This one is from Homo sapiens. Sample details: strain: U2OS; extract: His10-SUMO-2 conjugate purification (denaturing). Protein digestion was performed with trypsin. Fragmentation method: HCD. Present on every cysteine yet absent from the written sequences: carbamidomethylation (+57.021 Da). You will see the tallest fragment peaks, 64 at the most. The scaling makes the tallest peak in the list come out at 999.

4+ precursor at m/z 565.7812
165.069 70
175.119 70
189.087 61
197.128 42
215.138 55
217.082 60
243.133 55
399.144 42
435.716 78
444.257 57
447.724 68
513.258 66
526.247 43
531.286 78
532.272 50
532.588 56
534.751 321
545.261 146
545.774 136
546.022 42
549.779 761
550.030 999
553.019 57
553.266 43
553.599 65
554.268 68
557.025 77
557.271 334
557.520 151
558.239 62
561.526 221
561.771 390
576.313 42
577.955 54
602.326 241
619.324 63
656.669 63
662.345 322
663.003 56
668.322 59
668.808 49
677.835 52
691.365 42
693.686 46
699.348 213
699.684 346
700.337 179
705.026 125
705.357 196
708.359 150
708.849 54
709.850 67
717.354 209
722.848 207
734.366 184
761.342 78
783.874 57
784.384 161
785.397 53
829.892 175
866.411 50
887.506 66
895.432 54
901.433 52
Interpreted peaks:
- 531.286: y4
- 602.326: y5 +A
- 717.354: y6 +D
- 576.313: y15^3+
- 619.324: y16^3+ +E
- 662.345: y17^3+ +E
- 705.026: y18^3+ +Q
- 722.848: b12^2+
- 829.892: b14^2+ +VD
- 553.599: b14^3+
- 699.348: y6-H2O
- 677.835: y12-H2O^2+
- 668.322: b6-CH4SO
- 435.716: b7-H2O^2+
- 549.779: precursor-CH4SO^4+
- 561.526: precursor-NH3^4+
- 550.030: precursor-CH4SO^4+ isotope
- 561.771: precursor-NH3^4+ isotope
- 705.357: y18^3+ isotope
Leading candidate: M(ox)QEEVVRREEAAVDAQQQK [90%]
Modifications: oxidation on M1 | Molecular formula: C91H154N30O35S | Theoretical neutral mass: 2259.0914 Da | Mass error: +1.9 ppm | Taxon: Homo sapiens | Precursor neutral mass: 2259.096 Da | Residues whose order the peaks leave open: V5-A12, Q16-K19